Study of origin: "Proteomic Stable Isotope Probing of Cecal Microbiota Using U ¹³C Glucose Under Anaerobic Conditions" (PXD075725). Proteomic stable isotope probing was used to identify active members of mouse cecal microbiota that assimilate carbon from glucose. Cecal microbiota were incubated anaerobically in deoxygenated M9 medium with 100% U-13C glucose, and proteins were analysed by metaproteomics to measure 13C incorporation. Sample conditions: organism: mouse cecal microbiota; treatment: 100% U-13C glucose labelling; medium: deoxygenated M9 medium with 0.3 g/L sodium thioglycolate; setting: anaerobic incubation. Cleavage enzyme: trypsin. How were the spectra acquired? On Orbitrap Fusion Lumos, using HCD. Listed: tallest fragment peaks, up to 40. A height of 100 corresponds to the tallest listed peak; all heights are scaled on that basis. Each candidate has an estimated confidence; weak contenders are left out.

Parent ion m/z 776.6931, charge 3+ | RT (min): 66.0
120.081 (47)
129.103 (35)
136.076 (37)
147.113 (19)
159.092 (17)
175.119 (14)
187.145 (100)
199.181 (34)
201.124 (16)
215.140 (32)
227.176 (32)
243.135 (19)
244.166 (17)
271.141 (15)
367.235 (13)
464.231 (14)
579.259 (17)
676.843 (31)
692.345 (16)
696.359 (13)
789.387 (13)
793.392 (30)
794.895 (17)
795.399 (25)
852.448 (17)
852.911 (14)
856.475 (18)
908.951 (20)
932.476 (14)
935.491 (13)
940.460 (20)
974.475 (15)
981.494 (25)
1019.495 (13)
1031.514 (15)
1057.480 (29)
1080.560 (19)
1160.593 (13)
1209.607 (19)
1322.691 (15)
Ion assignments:
175.119	y1
464.231	y4
579.259	y5
692.345	y6
793.392	y7
940.460	y8
1057.480	y18++
215.140	b2
789.387	b7
187.145	a2
120.081	F immonium
Top hit: TIAEDKMPDLNC(cam)FTLDSAMR
Estimated confidence: 90%
Elemental formula: C97H158N26O34S3; Calculated mass: 2327.0596 Da; Share of listed intensity explained: 37%; Bond coverage: 8 of 19; Neutral mass: 2327.057 Da; Order not fixed by the main ion series: T1-I2, A3-M7, P8-C12, S17-M19